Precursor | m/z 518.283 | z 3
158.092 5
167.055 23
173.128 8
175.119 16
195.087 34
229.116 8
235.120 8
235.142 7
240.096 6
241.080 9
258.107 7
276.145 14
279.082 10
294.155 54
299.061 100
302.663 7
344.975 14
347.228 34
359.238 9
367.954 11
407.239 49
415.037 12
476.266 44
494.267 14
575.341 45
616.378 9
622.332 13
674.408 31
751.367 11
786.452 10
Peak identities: 347.228 y3 | 476.266 y4 | 575.341 y5 | 674.408 y6 | 195.087 b2 | 294.155 b3 | 407.239 b4 | 494.267 b5 | 622.332 b6 | 751.367 b7 | 276.145 b3-18 | 302.663 b6-18^2 | 229.116 internal VE | 240.096 internal QE-18 | 258.107 internal QE
Proposed peptide: HGVISQEQVVESLK - near certain
PTMs: none
Calculated monoisotopic mass: 1551.8257 Da
Share of listed intensity explained: 60%
Backbone bonds with an ion: 10 of 13
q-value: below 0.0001
Organism: Pseudomonas aeruginosa
Observed mass: 1551.827 Da
Stretches of unproven order: H1-G2, S12-K14

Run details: Sample species: Pseudomonas aeruginosa PAO1. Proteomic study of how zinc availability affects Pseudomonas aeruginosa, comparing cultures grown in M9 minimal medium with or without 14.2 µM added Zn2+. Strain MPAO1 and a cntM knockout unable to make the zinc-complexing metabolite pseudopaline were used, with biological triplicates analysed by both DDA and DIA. Sample conditions: material: cells; medium: M9 minimal medium; time: 16 h (mid-log phase). Protein digestion was performed with trypsin. Spectra from Q Exactive.